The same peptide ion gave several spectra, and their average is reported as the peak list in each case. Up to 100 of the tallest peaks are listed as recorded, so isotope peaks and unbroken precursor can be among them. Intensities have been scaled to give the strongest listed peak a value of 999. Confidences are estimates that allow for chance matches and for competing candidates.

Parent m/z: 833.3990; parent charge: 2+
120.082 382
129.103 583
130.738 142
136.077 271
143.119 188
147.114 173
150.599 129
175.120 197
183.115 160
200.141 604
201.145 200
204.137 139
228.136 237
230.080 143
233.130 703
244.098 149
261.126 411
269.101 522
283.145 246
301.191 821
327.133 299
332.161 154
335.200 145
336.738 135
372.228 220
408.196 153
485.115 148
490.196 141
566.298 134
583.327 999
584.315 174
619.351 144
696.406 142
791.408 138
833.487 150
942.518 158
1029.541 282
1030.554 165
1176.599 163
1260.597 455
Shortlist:
#1 (+43.01)-DAPYFGFEIPNAPGK (confidence 99%)
Mods: carbamylation on the N-terminus
Elemental formula: C78H108N18O23
Calculated mass: 1664.7835 Da
Matched intensity: 62%
Backbone bonds with an ion: 10 of 14
Organism: Escherichia coli
Fragment matches: 120.082 is F immonium | 129.103 is y1-H2O | 136.077 is Y immonium | 147.114 is y1 | 204.137 is y2 | 230.080 is b2 | 233.130 is internal PY-CO | 261.126 is internal PY | 283.145 is internal PNA | 301.191 is y3 | 327.133 is b3 | 332.161 is internal APY | 372.228 is y4 | 408.196 is internal PYF | 490.196 is b4 | 566.298 is y6-NH3 | 583.327 is y6 | 696.406 is y7 | 1029.541 is y10 | 1030.554 is y10 M+1 | 1176.599 is y11

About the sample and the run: The origin of the sample is Escherichia coli. For these spectra the fragmentation method was HCD.